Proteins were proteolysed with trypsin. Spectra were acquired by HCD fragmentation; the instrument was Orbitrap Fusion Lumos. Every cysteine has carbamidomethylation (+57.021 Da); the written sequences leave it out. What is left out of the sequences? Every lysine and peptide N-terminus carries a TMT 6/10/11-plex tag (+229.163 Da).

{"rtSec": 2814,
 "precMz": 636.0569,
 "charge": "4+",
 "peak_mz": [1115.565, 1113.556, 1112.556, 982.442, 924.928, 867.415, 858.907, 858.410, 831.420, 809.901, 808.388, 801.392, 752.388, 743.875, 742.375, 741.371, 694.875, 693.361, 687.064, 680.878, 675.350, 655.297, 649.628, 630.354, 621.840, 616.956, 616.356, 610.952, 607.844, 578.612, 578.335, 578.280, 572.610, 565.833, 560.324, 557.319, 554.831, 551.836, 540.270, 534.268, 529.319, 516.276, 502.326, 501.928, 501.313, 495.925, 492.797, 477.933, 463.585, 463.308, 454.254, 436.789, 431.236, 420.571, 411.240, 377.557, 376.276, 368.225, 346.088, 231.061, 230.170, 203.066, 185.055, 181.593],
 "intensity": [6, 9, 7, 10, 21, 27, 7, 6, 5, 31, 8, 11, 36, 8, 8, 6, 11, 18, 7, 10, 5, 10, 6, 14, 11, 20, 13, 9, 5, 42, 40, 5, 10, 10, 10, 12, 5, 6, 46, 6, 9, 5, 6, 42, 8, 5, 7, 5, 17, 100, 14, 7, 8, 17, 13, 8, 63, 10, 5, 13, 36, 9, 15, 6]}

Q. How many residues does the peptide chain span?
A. Residues: 15.

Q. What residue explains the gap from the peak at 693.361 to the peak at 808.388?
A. Gap: 115.027 | Match: aspartate (D) | Residue mass: 115.027

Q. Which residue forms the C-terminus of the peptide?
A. K, lysine.

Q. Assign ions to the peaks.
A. 376.276 y1 +K, 463.308 y2 +S, 578.335 y3 +D, 693.361 y4 +D, 808.388 y5 +D, 436.789 b3++ +RKE, 501.313 b4++ +E, 565.833 b5++ +E, 377.557 b5+++, 630.354 b6++ +E, 420.571 b6+++, 694.875 b7++ +E, 463.585 b7+++, 752.388 b8++ +D, 501.928 b8+++, 809.901 b9++ +D, 540.270 b9+++, 867.415 b10++ +D, 578.612 b10+++, 924.928 b11++ +D, 616.956 b11+++, 982.442 b12++ +D, 655.297 b12+++, 560.324 y3-H2O, 675.350 y4-H2O, 492.797 b4-NH3++, 557.319 b5-NH3++, 621.840 b6-NH3++, 743.875 b8-NH3++, 801.392 b9-NH3++, 858.410 b10-H2O++, 858.907 b10-NH3++, 185.055 int(DS-H2O), 203.066 int(DS), 231.061 int(DD), 346.088 int(DDD), 230.170 tag ion

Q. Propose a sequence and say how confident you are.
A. RKEEEEEDDDDDDSK, 0.99

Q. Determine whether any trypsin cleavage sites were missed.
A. It contains 2, located after R1 and K2.